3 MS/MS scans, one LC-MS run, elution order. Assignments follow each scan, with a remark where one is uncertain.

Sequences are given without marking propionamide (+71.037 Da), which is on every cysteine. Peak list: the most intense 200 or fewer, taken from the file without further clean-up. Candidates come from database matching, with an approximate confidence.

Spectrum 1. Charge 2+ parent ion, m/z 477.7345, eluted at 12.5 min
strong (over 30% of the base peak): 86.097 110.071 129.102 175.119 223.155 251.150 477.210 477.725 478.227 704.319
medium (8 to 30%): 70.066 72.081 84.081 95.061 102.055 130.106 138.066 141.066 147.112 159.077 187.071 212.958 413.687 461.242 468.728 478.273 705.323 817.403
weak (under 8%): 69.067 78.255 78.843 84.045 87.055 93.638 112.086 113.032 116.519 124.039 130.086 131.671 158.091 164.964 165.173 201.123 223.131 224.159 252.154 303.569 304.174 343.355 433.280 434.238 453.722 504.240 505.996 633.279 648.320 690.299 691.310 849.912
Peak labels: y1 +R at 175.119 | y4 +E[Methyl]AD at 504.240 | y5 +E at 633.279 | y6 +A at 704.319 | y7 +I at 817.403 | b2 +HI at 251.150 | y1-NH3 at 158.091 | b3-H2O at 304.174 | a2 at 223.155 | prec-H2O²⁺ at 468.728 | internal-AD-CO at 159.077 | internal-AD at 187.071 | immonium E-H2O at 84.045 | immonium L/I at 86.097 | immonium E at 102.055 | immonium H at 110.071 | immonium R-NH3 at 112.086 | a2+i at 224.159 | b2+i at 252.154 | y6+i at 705.323
Rank 1: HIAEE[Methyl]ADR
How sure: 75%
Other contenders: HIAEEAD[Methyl]R (5%); HIAE[Methyl]EADR (5%)
The doubt is over which residue is modified.

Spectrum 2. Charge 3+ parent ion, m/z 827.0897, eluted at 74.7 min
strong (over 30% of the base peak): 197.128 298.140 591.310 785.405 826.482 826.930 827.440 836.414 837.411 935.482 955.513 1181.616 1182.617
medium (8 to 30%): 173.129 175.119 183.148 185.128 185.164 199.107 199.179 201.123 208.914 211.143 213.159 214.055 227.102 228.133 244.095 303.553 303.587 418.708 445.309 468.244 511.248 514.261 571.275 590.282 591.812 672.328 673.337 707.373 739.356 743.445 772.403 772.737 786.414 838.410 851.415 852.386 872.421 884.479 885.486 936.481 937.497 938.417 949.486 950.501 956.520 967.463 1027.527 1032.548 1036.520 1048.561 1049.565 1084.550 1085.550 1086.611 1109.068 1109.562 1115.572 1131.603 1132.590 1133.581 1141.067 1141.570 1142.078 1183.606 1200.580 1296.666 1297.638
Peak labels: y4 at 514.261 | y5 +G at 571.275 | y6 +T at 672.328 | y7 +L at 785.405 | y8 +V at 884.479 | y9 +A at 955.513 | y10 +E at 1084.550 | y11 +P at 1181.616 | y11²⁺ at 591.310 | y21²⁺ at 1141.067 | b2 +VP at 197.128 | b7 at 707.373 | b8 +E at 836.414 | b9 +V at 935.482 | b10 +L at 1048.561 | b12 +TM[Oxidation] at 1296.666 | y9-H2O at 937.497 | y21-CH4SO²⁺ at 1109.068 | b11-H2O at 1131.603 | b11-NH3 at 1132.590 | internal-VL-CO at 185.164 | internal-PE-CO at 199.107 | internal-VL at 213.159 | internal-PE at 227.102 | internal-PEA at 298.140 | internal-PDGLQ at 511.248 | y11²⁺+i at 591.812 | y6+i at 673.337 | y7+i at 786.414 | b8+i at 837.411 | b8+2i at 838.410 | y8+i at 885.486 | b9+i at 936.481 | y9+i at 956.520 | b10+i at 1049.565 | y10+i at 1085.550 | y21-CH4SO²⁺+i at 1109.562 | y21²⁺+i at 1141.570 | y21²⁺+2i at 1142.078 | y11+i at 1182.617
Rank 1: VPPDGLQEVLTM[Oxidation]PEAVLTGHTEK picked at isotope +2
How sure: 95%
Other contenders: -

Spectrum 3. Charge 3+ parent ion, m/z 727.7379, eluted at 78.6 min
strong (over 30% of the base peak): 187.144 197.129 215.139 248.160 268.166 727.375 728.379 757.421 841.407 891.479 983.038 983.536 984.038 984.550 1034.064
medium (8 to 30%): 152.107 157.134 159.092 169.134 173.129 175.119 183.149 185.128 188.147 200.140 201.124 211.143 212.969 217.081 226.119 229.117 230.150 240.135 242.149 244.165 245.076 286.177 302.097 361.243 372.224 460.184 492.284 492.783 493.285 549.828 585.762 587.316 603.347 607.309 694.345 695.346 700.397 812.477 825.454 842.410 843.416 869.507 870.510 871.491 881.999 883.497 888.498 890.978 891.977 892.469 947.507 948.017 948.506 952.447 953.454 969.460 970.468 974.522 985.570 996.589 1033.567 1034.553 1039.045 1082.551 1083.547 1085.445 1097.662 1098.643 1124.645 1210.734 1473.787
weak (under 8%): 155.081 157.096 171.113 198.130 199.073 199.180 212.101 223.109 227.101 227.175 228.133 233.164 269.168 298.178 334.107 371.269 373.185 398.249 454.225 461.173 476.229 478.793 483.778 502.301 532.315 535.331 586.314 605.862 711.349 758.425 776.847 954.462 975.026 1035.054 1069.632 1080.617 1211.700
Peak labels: y2 +TK at 248.160 | y3 +L at 361.243 | y4 +M at 492.284 | y5 +D at 607.309 | y6 +S at 694.345 | y7 +F at 841.407 | y8 +Q at 969.460 | y9 +L at 1082.551 | y15²⁺ at 890.978 | y16²⁺ +L at 947.507 | y17²⁺ +A at 983.038 | y18²⁺ +T at 1033.567 | b2 +LT at 215.139 | b3 +A at 286.177 | b10 at 1097.662 | b11 +L at 1210.734 | b11²⁺ at 605.862 | y2-H2O at 230.150 | y8-NH3 at 952.447 | y8-H2O²⁺ at 476.229 | y17-NH3²⁺ at 974.522 | b2-H2O at 197.129 | b3-H2O at 268.166 | b6-NH3²⁺ at 298.178 | b9-H2O²⁺ at 483.778 | b10-NH3 at 1080.617 | a2 at 187.144 | internal-AL-CO at 157.134 | internal-LG at 171.113 | internal-AL at 185.128 | internal-LL-CO at 199.180 | internal-PQ at 226.119 | internal-LL at 227.175 | internal-LQ at 242.149 | internal-SDM at 334.107 | internal-PQF at 373.185 | internal-ALGR at 398.249 | internal-QFLL at 502.301 | a2+i at 188.147 | b2-H2O+i at 198.130 | b3-H2O+i at 269.168 | y4+i at 493.285 | y6+i at 695.346 | y7+i at 842.410 | y7+2i at 843.416 | y15²⁺+i at 891.479 | y15²⁺+2i at 891.977 | y16²⁺+i at 948.017 | y8-NH3+i at 953.454 | y8-NH3+2i at 954.462 | y8+i at 970.468 | y17-NH3²⁺+i at 975.026 | y17²⁺+i at 983.536 | y17²⁺+2i at 984.038 | y18²⁺+i at 1034.064 | y9+i at 1083.547
Rank 1: LTALGRPQFLLQFSDMLTK picked at isotope +2
How sure: 99%
Other contenders: -

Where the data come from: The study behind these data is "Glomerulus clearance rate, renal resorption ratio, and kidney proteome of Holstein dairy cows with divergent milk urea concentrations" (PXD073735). The origin of the sample is Bos taurus. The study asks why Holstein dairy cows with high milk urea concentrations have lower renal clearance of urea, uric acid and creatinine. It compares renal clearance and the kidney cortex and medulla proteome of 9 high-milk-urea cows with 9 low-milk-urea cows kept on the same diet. Conditions of this sample: strain: German Holstein; material: kidney cortex and medulla; medium: total mixed ration, 15% crude protein. The proteins were cleaved with trypsin. MS used: Q Exactive HF.